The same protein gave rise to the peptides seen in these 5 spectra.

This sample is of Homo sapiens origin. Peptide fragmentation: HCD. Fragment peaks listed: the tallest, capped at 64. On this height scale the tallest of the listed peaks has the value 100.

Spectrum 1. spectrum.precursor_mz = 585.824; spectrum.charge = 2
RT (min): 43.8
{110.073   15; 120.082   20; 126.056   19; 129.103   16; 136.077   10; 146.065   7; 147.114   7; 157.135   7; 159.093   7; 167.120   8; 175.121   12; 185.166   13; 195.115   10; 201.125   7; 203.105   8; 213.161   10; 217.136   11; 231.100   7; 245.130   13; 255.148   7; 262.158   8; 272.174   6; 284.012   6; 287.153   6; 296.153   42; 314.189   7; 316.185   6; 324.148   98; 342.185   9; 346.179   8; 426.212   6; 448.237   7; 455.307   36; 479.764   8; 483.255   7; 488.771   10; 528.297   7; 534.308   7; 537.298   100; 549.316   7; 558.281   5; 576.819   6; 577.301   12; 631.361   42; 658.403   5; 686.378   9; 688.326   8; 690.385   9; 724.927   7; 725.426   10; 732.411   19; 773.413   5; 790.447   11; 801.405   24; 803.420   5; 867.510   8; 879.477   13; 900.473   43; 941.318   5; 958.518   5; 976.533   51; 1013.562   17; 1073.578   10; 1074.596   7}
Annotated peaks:
mz,ion
175.121,y1
272.174,y2
534.308,y4
631.361,y5
316.185,y5++
732.411,y6
879.477,y7
976.533,y8
488.771,y8++
1073.578,y9
537.298,y9++
195.115,b2
255.148,y2-NH3
958.518,y8-H2O
479.764,y8-H2O++
528.297,y9-H2O++
167.120,a2
576.819,precursor-H2O++
342.185,int(PPF)
346.179,int(PFT)
120.082,imm. F
136.077,imm. Y
First choice: PPPFTPYVPR (99%)

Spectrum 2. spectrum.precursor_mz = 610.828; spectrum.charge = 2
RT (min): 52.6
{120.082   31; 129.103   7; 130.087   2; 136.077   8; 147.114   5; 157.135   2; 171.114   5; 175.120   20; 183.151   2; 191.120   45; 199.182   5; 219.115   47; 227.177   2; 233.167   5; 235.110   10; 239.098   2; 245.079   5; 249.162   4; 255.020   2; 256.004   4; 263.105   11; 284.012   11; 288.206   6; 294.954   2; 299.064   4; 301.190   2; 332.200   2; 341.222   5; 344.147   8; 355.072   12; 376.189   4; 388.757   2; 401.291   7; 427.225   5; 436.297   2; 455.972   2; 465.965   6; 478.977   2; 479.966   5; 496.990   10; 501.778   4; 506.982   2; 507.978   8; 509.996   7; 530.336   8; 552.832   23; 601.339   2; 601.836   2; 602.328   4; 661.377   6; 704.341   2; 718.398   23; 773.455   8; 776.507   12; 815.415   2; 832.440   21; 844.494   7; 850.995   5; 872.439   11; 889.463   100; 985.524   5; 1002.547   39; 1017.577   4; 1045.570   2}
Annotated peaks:
mz,ion
175.120,y1
288.206,y2
401.291,y3
530.336,y4
661.377,y5
718.398,y6
832.440,y7
889.463,y8
1002.547,y9
501.778,y9++
219.115,b2
332.200,b3
815.415,y7-NH3
872.439,y8-NH3
985.524,y9-NH3
191.120,a2
171.114,int(IG)
199.182,int(LL-CO)
227.177,int(LL)
120.082,imm. F
First choice: AFIGNGMELLR (99%)

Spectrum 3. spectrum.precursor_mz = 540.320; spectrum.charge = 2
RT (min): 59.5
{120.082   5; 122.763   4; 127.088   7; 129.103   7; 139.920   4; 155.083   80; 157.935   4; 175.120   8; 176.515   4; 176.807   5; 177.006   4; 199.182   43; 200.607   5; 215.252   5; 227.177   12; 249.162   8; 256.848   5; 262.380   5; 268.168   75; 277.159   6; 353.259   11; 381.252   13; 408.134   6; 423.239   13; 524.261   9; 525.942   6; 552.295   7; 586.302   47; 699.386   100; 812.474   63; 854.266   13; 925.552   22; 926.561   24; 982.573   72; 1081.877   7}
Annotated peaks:
mz,ion
175.120,y1
423.239,y3
586.302,y4
699.386,y5
812.474,y6
925.552,y7
982.573,y8
155.083,b2
268.168,b3
381.252,b4
127.088,a2
353.259,a4
199.182,int(LI-CO)
227.177,int(LI)
249.162,int(LY-CO)
277.159,int(LY)
120.082,imm. F
926.561,y7 13C
First choice: PGLILYTFR (99%)

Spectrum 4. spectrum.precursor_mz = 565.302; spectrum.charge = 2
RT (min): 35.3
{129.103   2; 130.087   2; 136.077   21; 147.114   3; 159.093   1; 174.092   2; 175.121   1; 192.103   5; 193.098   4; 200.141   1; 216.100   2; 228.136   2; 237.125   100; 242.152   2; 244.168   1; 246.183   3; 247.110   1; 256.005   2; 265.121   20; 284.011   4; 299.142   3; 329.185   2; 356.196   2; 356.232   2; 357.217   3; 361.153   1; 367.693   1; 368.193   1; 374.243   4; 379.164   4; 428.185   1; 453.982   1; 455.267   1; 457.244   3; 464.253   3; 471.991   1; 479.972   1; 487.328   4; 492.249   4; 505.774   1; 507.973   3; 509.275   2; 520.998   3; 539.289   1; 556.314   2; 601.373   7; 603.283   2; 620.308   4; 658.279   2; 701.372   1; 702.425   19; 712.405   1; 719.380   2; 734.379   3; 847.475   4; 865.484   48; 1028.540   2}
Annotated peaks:
mz,ion
147.114,y1
246.183,y2
374.243,y3
487.328,y4
244.168,y4++
601.373,y5
702.425,y6
865.484,y7
265.121,b2
428.185,b3
129.103,y1-H2O
130.087,y1-NH3
356.232,y3-H2O
357.217,y3-NH3
847.475,y7-H2O
505.774,y8-H2O++
247.110,b2-H2O
237.125,a2
200.141,int(NL-CO)
216.100,int(TN)
228.136,int(NL)
242.152,int(LQ)
329.185,int(TNL)
356.196,int(NLQ)
361.153,int(YTN-H2O)
379.164,int(YTN)
455.267,int(NLQV)
457.244,int(TNLQ)
492.249,int(YTNL)
136.077,imm. Y
First choice: TYYTNLQVK (99%)

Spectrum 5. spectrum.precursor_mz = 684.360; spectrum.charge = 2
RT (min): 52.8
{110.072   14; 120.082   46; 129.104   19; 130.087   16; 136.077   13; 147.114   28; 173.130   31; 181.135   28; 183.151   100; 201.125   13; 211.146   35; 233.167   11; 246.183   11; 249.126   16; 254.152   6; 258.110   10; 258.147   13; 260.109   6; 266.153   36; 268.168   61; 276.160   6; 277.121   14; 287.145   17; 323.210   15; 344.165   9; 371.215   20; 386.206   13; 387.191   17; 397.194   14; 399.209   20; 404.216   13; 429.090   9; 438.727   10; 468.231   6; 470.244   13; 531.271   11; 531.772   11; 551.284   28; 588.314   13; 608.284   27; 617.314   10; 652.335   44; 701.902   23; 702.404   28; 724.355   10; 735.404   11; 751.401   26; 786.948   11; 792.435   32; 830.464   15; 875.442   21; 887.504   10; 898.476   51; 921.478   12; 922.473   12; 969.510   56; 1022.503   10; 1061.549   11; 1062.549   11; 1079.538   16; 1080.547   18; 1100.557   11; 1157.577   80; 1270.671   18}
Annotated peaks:
mz,ion
147.114,y1
276.160,y2
404.216,y3
551.284,y4
652.335,y5
751.401,y6
898.476,y7
969.510,y8
1100.557,y9
1157.577,y10
1270.671,y11
211.146,b2
268.168,b3
399.209,b4
470.244,b5
617.314,b6
129.104,y1-H2O
130.087,y1-NH3
258.147,y2-H2O
386.206,y3-H2O
387.191,y3-NH3
183.151,a2
371.215,a4
173.130,int(VT-CO)
201.125,int(VT)
249.126,int(TF)
258.110,int(QE)
260.109,int(GMA)
120.082,imm. F
First choice: PLGMAFVTFQEK (99%)

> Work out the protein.
Mechanosensitive cation channel TMEM63A (TMEM63A, O94886).

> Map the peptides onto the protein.
TYYTNLQVK (284-292), PLGMAFVTFQEK (346-357), AFIGNGMELLR (564-574), PGLILYTFR (576-584), PPPFTPYVPR (746-755).

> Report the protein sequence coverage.
6%, that is 51 of 807 residues.